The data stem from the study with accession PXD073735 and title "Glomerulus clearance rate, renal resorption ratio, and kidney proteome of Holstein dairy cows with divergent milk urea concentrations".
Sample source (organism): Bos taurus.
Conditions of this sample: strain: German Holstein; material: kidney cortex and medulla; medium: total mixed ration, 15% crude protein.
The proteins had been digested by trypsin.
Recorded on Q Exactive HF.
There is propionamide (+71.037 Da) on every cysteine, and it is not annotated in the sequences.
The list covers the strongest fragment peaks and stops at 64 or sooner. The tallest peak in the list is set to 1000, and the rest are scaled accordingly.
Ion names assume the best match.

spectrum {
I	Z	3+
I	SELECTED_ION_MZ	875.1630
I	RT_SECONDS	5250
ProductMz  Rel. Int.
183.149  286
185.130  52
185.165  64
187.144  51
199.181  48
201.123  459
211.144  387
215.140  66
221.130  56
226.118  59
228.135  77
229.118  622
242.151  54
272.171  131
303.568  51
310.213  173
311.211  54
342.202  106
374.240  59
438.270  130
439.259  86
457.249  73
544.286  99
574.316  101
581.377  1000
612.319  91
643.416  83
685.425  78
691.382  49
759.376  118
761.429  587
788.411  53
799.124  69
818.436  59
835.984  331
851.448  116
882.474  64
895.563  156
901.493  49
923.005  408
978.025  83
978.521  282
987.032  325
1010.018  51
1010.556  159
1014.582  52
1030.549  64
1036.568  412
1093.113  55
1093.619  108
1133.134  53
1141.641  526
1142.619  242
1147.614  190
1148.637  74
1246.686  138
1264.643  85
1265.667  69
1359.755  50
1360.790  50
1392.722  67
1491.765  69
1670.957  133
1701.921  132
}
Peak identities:
y2 +PR	272.17
y5 +PLV	581.38
y9	1010.56
y10 +H	1147.61
y10 2+	574.32
y11 +V	1246.69
y12 +I	1359.76
y16 2+	923.01
y17 2+ +Q	987.03
y18 2+ +V	1036.57
y19 2+ +L	1093.11
y20 2+ +P	1141.64
y20 3+	761.43
y21 3+ +L	799.12
b2 +DL	229.12
b3 +L	342.20
b4 +P	439.26
b15	1670.96
y17-H2O 2+	978.03
y17-NH3 2+	978.52
y20-NH3 2+	1133.13
a2	201.12
int(LP-CO)	183.15
int(TL-CO)	187.14
int(LP)	211.14
int(TL)	215.14
int(VQ)	228.14
int(PLV)	310.21
int(PLVQ)	438.27
int(PLVQC)	612.32
y19 2+ M+1	1093.62
ID: DLLPLVQCPTLIVHGEKDPLVPR
Conf.: high
Mods: only the fixed ones
Elemental formula: C119H199N31O33S
Theoretical neutral mass: 2622.4567 Da
Precursor mass error: +4.0 ppm
Share of listed intensity explained: 73%
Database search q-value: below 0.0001
Protein's organism: Bos taurus
Observed mass: 2622.467 Da
Residues the ladder does not order: D1-L2, C8-L11, E16-D18, P19-V21, P22-R23